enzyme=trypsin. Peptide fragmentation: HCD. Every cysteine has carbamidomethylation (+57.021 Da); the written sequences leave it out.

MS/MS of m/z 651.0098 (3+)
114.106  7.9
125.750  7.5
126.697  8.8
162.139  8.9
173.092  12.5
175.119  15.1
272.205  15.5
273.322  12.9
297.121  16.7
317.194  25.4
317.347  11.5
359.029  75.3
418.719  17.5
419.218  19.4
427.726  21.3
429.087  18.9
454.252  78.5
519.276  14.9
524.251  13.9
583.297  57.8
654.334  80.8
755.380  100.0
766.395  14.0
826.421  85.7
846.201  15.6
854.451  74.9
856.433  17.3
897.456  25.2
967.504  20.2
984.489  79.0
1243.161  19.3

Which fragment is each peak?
[(173.092, "int(AT)"), (175.119, "y1"), (297.121, "b3-18"), (317.194, "y3"), (418.719, "b8-18(2+)"), (419.218, "b8-17(2+)"), (427.726, "b8(2+)"), (454.252, "y4"), (519.276, "b10-17(2+)"), (583.297, "y5"), (654.334, "y6"), (755.380, "y7"), (826.421, "y8"), (854.451, "b8"), (897.456, "y9"), (984.489, "y10")]

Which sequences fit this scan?
EGQARLQALSAATAEHAAR (prob. 99%)

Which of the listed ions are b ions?
b8.

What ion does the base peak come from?
For m/z 755.380, the assignment is y7: the last 7 residues (TAEHAAR), charge 1+.

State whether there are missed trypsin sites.
1 missed: after R5.

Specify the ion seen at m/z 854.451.
m/z 854.451 is due to b8, that is, the first 8 residues (EGQARLQA), charge 1+.